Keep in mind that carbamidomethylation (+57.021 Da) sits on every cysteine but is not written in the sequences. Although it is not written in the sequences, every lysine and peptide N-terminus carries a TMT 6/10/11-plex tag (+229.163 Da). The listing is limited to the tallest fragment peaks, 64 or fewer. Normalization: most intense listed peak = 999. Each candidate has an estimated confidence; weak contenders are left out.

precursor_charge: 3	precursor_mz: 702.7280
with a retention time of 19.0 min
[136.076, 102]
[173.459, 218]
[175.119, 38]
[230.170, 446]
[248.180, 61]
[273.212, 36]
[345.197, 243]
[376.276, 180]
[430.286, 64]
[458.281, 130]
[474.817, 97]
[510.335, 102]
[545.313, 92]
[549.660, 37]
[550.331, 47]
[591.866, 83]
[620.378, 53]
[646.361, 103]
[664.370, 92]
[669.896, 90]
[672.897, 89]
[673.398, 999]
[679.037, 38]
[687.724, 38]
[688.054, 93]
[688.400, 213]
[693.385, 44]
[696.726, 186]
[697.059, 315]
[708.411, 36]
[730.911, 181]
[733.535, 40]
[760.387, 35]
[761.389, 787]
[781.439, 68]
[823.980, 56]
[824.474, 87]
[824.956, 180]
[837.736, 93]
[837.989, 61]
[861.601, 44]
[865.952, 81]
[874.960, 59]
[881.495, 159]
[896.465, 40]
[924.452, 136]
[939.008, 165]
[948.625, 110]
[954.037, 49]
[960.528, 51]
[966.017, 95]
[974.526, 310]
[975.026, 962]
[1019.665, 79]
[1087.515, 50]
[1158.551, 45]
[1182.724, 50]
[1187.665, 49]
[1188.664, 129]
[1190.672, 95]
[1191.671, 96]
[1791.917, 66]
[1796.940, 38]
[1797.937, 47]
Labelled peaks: 376.28 = y1; 733.54 = y2; 948.63 = y4; 474.82 = y4^2; 1019.67 = y5; 510.34 = y5^2; 1182.72 = y6; 591.87 = y6^2; 673.40 = y7^2; 730.91 = y8^2; 781.44 = y9^2; 824.96 = y10^2; 881.50 = y11^2; 345.20 = b1; 458.28 = b2; 545.31 = b3; 646.36 = b4; 761.39 = b5; 924.45 = b6; 1087.52 = b7; 1158.55 = b8; 865.95 = b11^2; 430.29 = a2; 696.73 = p-18^3; 697.06 = p-17^3; 136.08 = immonium Y; 230.17 = whole tag
Peptide: DISTN[+0.9840]YYASQKK 99%
PTMs: deamidation on N5; Elemental formula: C86[13C]12H155N18[15N]3O29; Bonds covered: 10 of 11; Protein: Endoplasmin (HSP90B1, P14625); Position in protein: 672-683; Protein's organism: Homo sapiens; Order taken from the database: S9-Q10

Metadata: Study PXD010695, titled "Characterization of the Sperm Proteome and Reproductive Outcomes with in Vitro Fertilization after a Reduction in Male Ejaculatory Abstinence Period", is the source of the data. Organism: Homo sapiens. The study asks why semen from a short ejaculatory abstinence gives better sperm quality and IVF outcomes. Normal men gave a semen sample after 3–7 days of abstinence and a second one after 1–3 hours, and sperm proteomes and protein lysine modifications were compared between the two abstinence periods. The sample: material: sperm from semen; clinical group: normal. Proteins were digested with trypsin. Acquisition: HCD on Orbitrap Fusion.